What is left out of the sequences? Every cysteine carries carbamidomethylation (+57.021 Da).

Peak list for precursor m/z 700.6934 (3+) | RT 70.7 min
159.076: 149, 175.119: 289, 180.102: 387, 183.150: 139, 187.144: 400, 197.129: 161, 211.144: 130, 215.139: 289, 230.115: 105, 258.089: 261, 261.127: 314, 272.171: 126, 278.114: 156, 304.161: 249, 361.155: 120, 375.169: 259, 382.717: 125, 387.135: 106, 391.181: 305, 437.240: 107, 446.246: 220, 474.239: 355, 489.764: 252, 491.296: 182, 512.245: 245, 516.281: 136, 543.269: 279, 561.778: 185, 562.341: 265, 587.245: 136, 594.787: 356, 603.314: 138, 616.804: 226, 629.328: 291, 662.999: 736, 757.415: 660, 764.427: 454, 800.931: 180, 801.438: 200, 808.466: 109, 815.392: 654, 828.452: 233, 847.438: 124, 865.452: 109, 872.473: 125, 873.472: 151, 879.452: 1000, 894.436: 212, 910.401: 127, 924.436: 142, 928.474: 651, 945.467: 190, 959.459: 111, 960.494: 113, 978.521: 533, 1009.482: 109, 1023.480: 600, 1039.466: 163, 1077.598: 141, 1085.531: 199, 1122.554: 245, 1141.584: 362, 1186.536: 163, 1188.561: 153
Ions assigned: 175.12 y1 +R | 491.30 y4 +STK | 764.43 y7 +TTA | 382.72 y7 2+ | 879.45 y8 +D | 978.52 y9 +V | 489.76 y9 2+ | 1077.60 y10 +V | 757.42 y14 2+ | 800.93 y15 2+ +S | 865.45 y16 2+ +E | 945.47 y17 2+ +C | 663.00 y18 3+ +P | 211.14 b2 +IP | 587.25 b5 +CES | 894.44 b8 +PPL | 1023.48 b9 +E | 1122.55 b10 +V | 183.15 a2 | 387.14 internal-PCE | 437.24 internal-PPLE | 801.44 y15 2+ M+1
Potential peptides: {"IPCESPPLEVVDTTASTKR": "very high, 98%"}
Theoretical neutral mass: 2099.0569 Da
Precursor mass error: +0.7 ppm
Share of listed intensity explained: 41%
Bonds covered: 12 of 18
Observed mass: 2099.058 Da
Order not fixed by the main ion series: P6-L8, T13-A15, S16-K18

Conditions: The sample was prepared from Homo sapiens. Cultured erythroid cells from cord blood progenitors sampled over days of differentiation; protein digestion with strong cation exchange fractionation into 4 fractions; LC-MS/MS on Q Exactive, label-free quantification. Sample conditions: strain: UT-7; material: cultured cells; fraction: SCX fraction 2; method: Q Exactive, label-free. Proteins were proteolysed with trypsin. The fragmentation method was HCD.